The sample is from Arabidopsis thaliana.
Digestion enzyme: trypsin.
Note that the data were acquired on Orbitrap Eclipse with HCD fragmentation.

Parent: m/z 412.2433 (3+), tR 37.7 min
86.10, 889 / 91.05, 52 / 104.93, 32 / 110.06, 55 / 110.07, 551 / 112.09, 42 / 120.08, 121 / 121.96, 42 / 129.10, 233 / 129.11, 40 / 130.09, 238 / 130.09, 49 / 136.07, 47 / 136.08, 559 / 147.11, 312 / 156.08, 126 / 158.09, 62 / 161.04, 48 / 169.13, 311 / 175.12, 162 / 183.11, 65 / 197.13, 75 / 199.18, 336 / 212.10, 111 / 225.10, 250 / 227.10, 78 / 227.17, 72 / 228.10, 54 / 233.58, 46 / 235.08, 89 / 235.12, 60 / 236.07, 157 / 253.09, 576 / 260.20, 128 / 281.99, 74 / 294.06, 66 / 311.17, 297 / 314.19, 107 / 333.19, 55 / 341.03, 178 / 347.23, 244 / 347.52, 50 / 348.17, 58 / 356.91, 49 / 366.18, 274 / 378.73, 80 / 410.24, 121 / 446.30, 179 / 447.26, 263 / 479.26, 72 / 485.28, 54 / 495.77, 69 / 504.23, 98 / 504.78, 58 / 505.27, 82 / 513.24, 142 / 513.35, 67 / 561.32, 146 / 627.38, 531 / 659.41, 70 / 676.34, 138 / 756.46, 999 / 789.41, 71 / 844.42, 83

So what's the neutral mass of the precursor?
Neutral mass: 1233.708 Da; formula: (m/z − 1.00728) × 3.

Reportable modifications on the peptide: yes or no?
No reportable modification.

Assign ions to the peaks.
{"L/I immonium": 86.10, "H immonium": 110.07, "y1-H2O": 129.10, "y1-NH3": 130.09, "y1": 147.11, "a2": 199.18, "int(PN)": 212.10, "int(DH-CO)": 225.10, "b2": 227.17, "int(HP)": 235.12, "int(DH)": 253.09, "y2": 260.20, "int(PNV)": 311.17, "y3": 347.23, "int(LDH)": 366.18, "y7++": 378.73, "int(PNVV)": 410.24, "y4": 446.30, "y8++": 447.26, "b4": 479.26, "y9-H2O++": 495.77, "y9++": 504.78, "y10++": 561.32, "y6": 659.41, "y7": 756.46, "b7": 789.41}

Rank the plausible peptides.
LLDHPNVVSLK
Estimated confidence: confident, 99%
Lower-ranked matches: none close